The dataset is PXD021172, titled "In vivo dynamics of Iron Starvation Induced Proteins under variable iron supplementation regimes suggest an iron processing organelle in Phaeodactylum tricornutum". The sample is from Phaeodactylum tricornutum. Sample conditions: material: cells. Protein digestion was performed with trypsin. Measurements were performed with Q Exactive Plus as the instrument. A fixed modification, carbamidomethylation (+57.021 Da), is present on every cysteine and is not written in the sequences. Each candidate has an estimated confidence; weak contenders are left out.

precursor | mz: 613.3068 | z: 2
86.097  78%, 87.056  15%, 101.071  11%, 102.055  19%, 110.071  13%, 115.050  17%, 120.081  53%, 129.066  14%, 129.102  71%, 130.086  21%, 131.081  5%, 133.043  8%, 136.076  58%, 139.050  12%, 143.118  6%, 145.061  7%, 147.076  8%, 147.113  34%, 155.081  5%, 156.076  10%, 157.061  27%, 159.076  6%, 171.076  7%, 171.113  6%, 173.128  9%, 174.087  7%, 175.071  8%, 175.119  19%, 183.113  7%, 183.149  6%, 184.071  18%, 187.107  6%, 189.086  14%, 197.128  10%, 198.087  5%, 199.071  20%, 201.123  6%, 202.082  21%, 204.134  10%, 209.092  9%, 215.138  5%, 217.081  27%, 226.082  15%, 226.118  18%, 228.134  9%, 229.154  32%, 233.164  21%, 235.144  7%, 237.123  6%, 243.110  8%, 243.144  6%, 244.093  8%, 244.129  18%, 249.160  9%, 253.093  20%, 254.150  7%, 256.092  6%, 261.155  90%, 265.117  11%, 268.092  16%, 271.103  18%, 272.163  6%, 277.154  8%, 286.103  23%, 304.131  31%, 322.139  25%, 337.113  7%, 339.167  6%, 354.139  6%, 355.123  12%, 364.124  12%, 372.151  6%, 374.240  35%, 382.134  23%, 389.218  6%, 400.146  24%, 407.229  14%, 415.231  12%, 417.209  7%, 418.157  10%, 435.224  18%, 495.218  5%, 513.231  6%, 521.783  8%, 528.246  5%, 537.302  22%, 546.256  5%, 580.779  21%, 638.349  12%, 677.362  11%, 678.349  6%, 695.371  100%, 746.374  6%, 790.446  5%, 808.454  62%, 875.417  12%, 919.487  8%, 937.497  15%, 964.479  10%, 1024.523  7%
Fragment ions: 86.097 is imm L/I, 87.056 is a2, 102.055 is imm E, 115.050 is b2, 129.102 is y1-H2O, 130.086 is y1-NH3, 131.081 is internal-GT-CO, 136.076 is imm Y, 143.118 is internal-IG-CO, 145.061 is internal-GS, 147.076 is internal-SS-CO, 147.113 is y1, 157.061 is internal-SS-H2O, 159.076 is internal-GT, 171.113 is internal-IG, 174.087 is a3, 175.071 is internal-SS, 184.071 is b3-H2O, 189.086 is internal-SE-CO, 199.071 is internal-SE-H2O, 202.082 is b3, 217.081 is internal-SE, 228.134 is internal-IN, 237.123 is internal-TY-CO, 243.144 is y2-H2O, 244.129 is y2-NH3, 249.160 is internal-YI-CO, 261.155 is y2, 265.117 is internal-TY, 271.103 is b4-H2O, 277.154 is internal-YI, 304.131 is internal-GTY-H2O, 322.139 is internal-GTY, 374.240 is y3, 400.146 is b5-H2O, 418.157 is b5, 435.224 is internal-IGTY, 513.231 is b6-H2O, 537.302 is y4, 638.349 is y5, 677.362 is y6-H2O, 678.349 is y6-NH3, 695.371 is y6, 790.446 is y7-H2O, 808.454 is y7, 919.487 is y8-H2O, 937.497 is y8, 1024.523 is y9
Suggested sequence: GGSSEIGTYINK [high]
Mods: none; Formula: C52H84N14O20; Theoretical neutral mass: 1224.5986 Da; Error: +0.3 ppm; Share of listed intensity explained: 64%; Bond coverage: 10 of 11; Source protein: Complex I-75kD (nad11-a, F1DGQ2); Taxon: Phaeodactylum tricornutum; Observed mass: 1224.599 Da; Order not fixed by the main ion series: none